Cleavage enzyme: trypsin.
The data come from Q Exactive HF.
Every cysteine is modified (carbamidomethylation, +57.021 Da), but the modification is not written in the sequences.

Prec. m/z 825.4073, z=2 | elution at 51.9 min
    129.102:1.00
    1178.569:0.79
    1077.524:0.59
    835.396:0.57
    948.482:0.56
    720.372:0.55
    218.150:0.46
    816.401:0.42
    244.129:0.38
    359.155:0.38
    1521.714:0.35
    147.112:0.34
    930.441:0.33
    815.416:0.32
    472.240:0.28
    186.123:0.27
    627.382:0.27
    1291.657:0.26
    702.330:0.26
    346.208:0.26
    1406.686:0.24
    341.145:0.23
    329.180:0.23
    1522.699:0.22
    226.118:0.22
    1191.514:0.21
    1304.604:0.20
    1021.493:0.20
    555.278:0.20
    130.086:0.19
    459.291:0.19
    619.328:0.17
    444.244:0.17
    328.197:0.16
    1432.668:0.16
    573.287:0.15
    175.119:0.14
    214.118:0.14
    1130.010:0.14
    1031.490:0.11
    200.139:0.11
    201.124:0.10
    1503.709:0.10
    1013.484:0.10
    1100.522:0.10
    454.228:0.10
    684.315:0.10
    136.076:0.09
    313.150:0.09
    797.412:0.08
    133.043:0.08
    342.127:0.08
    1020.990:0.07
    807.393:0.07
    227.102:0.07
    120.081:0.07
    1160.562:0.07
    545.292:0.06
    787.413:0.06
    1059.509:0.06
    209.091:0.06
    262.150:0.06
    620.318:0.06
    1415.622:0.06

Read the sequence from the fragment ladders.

Precursor m/z = 825.4073, charge = 2+, neutral mass = 1648.800 Da.

y series, C-terminal residue first, counted from water plus a proton (19.018):
y1 147.112: +128.094 = K
y2 218.150: +71.038 = A
y3 346.208: +128.058 = Q
y4 459.291: +113.083 = L/I
y5 619.328: +160.037 = C(+57.02)
y6 720.372: +101.044 = T
y7 835.396: +115.024 = D
y8 948.482: +113.086 = L/I
y9 1077.524: +129.042 = E
y10 1178.569: +101.045 = T
y11 1291.657: +113.088 = L/I
y12 1406.686: +115.029 = D
y13 1521.714: +115.028 = D
From the last y ion to the intact peptide (MH+): 128.09 = K

b series, N-terminal residue first, counted from a proton (1.007):
b2 244.129: +243.122 = a mass that would fit D + K, or R + S
b3 359.155: +115.026 = D
b4 472.240: +113.085 = L/I
b5 573.287: +101.047 = T
b6 702.330: +129.043 = E
b7 815.416: +113.086 = L/I
b8 930.441: +115.025 = D
b9 1031.490: +101.049 = T
b10 1191.514: +160.024 = C(+57.02)
b11 1304.604: +113.090 = L/I
b12 1432.668: +128.064 = Q
b13 1503.709: +71.041 = A
From the final b ion to the whole peptide (MH+ minus water): 128.09 = K

The matched peptide reads KDDLTELDTCLQAK and has a calculated mass of 1648.798 Da. Caveat: nothing in these steps tells L from I.

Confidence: 99%
Peaks accounted for:
129.102  y1-H2O
1178.569  y10
1077.524  y9
835.396  y7
948.482  y8
720.372  y6
218.150  y2
816.401  p-H2O++
244.129  b2
359.155  b3
1521.714  y13
147.112  y1
930.441  b8
815.416  b7
472.240  b4
1291.657  y11
702.330  b6
346.208  y3
1406.686  y12
341.145  b3-H2O
329.180  y3-NH3
226.118  b2-H2O
1191.514  b10
1304.604  b11
555.278  b5-H2O
130.086  y1-NH3
459.291  y4
619.328  y5
444.244  a4
328.197  y3-H2O
1432.668  b12
573.287  b5
1031.490  b9
200.139  y2-H2O
201.124  y2-NH3
1503.709  b13
1013.484  b9-H2O
454.228  b4-H2O
684.315  b6-H2O
797.412  b7-H2O
133.043  immonium C(cam)
342.127  b3-NH3
227.102  b2-NH3
1160.562  y10-H2O
545.292  a5
1059.509  y9-H2O
1415.622  b12-NH3